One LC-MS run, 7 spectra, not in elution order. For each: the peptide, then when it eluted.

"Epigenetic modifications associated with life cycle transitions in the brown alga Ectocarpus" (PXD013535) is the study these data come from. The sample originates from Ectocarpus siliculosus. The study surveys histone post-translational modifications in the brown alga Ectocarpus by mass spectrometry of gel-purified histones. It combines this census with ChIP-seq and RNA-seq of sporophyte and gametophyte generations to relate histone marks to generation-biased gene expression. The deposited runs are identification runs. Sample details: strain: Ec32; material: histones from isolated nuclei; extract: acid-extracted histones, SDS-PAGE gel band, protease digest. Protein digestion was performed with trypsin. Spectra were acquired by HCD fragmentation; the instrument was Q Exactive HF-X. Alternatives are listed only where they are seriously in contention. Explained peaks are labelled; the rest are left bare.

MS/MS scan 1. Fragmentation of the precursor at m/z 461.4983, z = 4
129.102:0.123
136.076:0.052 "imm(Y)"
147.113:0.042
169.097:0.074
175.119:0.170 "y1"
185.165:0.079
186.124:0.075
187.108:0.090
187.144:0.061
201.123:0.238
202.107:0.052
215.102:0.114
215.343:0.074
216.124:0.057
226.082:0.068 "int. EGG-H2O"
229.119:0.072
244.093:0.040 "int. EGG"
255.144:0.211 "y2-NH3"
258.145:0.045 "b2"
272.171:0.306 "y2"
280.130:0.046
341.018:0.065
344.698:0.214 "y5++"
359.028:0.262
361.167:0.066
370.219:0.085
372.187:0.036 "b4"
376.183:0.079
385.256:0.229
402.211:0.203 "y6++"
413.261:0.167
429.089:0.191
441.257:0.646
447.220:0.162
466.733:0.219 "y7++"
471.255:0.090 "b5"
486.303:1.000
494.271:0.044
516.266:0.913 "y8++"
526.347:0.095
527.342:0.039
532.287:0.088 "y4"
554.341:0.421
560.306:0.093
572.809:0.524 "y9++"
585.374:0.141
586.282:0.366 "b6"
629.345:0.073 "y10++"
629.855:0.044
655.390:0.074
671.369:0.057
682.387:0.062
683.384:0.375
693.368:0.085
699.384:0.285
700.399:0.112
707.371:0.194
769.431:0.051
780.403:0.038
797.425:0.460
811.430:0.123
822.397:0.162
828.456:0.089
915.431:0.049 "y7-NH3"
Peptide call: KEGGVDIIVEDRPYPR
Confidence: 99%
Close rivals: nothing close
Probable second peptide in the scan: RVNALENVTIPR [z=3] - b3 370.219, y3 385.256, b4 441.257, y4 486.303, b5 554.341, y5 585.374, b6 683.384, b7 797.425, y7 828.456
Recorded at 46.0 min

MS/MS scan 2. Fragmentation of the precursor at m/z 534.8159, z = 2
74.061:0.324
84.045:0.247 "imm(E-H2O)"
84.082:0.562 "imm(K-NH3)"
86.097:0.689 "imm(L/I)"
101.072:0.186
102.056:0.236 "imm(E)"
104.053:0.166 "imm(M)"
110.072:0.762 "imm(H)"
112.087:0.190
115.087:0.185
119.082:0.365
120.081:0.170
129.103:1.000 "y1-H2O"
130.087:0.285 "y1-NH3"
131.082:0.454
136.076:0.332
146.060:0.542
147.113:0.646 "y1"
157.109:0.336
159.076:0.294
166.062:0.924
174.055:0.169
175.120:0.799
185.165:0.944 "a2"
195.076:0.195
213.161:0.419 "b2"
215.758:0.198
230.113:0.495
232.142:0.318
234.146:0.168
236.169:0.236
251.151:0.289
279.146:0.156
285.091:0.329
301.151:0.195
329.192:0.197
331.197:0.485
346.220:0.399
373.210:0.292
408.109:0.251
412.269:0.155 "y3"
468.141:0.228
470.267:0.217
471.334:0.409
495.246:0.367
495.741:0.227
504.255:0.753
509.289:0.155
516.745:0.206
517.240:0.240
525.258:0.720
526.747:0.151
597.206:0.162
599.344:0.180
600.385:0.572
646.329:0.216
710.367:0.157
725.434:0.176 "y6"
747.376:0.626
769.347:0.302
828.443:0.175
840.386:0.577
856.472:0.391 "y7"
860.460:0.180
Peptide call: VLMEAIHKK
Confidence: 95%
Close rivals: nothing close
Recorded at 24.7 min

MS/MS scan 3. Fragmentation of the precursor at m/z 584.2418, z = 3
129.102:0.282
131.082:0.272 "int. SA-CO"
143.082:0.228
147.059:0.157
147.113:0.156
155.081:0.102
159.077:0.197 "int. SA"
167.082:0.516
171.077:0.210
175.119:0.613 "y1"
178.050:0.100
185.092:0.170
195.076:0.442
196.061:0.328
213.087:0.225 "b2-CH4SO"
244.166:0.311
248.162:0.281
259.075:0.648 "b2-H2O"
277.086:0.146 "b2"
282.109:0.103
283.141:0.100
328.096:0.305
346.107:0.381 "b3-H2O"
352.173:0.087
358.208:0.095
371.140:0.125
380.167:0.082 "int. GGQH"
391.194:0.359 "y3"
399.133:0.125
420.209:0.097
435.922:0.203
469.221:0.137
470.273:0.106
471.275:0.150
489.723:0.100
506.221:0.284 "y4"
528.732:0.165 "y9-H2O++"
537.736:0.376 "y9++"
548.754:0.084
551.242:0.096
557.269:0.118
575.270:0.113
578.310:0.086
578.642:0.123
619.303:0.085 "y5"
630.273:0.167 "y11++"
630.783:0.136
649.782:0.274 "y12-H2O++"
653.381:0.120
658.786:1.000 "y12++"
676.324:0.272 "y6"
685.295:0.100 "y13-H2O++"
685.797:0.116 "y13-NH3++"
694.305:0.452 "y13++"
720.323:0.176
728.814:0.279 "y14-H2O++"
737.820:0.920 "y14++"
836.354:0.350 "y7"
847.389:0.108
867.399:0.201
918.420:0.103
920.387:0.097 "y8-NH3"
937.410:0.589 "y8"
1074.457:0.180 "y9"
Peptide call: EM[Oxidation]SAGGQHTC[Carbamidomethyl]GIDTDR
Confidence: 99%
Close rivals: nothing close
Recorded at 22.9 min

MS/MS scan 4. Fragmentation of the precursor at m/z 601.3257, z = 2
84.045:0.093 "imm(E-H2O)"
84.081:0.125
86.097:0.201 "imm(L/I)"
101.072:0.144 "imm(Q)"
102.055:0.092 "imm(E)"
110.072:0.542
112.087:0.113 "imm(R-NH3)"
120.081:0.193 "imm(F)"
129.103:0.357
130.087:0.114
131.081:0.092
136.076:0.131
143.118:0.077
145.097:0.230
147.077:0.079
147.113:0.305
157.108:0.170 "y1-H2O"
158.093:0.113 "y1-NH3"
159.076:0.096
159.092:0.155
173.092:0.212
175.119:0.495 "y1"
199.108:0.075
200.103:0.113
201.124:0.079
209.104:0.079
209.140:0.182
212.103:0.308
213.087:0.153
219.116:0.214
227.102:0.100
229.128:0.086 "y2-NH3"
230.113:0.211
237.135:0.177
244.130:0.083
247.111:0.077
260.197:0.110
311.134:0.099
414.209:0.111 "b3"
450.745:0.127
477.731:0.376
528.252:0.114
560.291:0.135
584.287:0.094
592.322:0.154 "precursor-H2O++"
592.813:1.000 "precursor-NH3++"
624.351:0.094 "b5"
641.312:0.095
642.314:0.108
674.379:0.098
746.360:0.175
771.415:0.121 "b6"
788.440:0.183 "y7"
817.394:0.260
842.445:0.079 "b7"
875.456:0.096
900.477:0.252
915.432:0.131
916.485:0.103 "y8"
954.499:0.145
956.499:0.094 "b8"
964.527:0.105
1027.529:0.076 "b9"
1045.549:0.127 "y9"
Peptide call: REQPLFANAR
Confidence: 99%
Close rivals: nothing close
Recorded at 29.5 min

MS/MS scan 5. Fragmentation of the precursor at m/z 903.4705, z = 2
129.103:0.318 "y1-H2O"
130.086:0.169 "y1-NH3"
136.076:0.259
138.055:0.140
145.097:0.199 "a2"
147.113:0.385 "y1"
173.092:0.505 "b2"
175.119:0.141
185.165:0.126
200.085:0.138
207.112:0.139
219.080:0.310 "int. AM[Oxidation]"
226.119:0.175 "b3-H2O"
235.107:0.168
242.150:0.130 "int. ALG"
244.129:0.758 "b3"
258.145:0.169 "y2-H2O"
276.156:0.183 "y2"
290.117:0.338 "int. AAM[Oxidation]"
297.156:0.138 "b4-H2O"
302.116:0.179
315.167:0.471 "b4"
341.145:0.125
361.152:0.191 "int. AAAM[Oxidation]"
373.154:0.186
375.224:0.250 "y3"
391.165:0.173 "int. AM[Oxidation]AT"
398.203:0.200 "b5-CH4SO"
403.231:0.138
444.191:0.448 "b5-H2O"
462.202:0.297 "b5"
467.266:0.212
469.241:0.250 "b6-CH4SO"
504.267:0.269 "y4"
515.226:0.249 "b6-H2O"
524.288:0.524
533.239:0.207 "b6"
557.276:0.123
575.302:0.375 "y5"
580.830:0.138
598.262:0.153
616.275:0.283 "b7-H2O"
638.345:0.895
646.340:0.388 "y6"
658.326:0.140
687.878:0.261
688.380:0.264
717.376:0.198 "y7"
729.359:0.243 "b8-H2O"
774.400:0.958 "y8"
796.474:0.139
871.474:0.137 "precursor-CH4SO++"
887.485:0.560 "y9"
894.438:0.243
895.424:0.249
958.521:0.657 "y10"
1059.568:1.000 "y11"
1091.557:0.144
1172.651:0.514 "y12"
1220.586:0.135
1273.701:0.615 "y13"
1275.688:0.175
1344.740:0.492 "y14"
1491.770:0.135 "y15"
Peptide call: TAAAM[Oxidation]ATLTALGAAAEVEK
Confidence: 99%
Close rivals: nothing close
Recorded at 67.8 min

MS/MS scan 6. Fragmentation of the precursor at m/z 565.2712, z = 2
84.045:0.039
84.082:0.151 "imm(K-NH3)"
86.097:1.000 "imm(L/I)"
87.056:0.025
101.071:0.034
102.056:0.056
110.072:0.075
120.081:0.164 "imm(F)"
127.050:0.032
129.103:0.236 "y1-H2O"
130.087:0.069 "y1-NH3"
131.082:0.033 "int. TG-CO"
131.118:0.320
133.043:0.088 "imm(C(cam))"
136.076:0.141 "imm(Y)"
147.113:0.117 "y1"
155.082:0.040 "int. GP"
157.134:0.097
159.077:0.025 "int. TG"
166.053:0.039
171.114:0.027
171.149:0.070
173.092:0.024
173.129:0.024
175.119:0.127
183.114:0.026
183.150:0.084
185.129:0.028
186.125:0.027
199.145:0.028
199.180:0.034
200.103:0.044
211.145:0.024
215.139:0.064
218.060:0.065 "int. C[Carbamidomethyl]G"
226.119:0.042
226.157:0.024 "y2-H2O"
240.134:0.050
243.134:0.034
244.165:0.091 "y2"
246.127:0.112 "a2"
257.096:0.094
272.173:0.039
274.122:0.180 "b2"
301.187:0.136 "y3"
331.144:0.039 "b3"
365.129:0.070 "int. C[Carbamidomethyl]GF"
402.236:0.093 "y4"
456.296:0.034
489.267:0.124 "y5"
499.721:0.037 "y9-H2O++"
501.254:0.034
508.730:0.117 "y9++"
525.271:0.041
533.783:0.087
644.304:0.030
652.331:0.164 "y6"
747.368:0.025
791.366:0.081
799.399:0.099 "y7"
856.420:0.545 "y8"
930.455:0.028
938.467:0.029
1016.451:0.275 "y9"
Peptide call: IC[Carbamidomethyl]GFYSTGPK
Confidence: 99%
Close rivals: nothing close
Recorded at 41.8 min

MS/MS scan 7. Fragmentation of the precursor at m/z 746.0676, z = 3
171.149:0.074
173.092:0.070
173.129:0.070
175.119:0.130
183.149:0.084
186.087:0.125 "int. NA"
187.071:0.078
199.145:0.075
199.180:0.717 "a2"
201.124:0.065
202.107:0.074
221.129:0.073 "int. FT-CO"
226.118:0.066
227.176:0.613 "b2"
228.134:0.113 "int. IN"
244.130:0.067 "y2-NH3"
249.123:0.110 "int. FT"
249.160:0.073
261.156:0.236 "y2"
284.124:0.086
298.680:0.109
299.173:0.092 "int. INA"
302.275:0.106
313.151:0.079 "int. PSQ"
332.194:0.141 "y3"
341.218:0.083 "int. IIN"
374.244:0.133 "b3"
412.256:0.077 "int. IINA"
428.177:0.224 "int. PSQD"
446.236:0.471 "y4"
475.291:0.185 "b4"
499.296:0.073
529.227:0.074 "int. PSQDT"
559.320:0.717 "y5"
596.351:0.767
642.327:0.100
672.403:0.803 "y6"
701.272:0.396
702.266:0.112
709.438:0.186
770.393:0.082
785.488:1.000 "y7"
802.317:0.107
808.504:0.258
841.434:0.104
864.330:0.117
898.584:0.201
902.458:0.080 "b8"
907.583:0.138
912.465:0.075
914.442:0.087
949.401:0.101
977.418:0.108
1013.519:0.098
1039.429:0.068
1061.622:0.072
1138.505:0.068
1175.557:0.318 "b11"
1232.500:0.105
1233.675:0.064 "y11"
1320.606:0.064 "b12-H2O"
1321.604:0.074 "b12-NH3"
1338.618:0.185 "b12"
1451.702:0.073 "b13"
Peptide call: IIFTPSQDTGDYIIIINANK
Confidence: 99%
Close rivals: nothing close
Probable second peptide in the scan: GAEEMATALDGADVVVIPAGVPR [z=3] - y1 175.119, y5 499.296, y6 596.351, y7 709.438, y8 808.504
Recorded at 86.8 min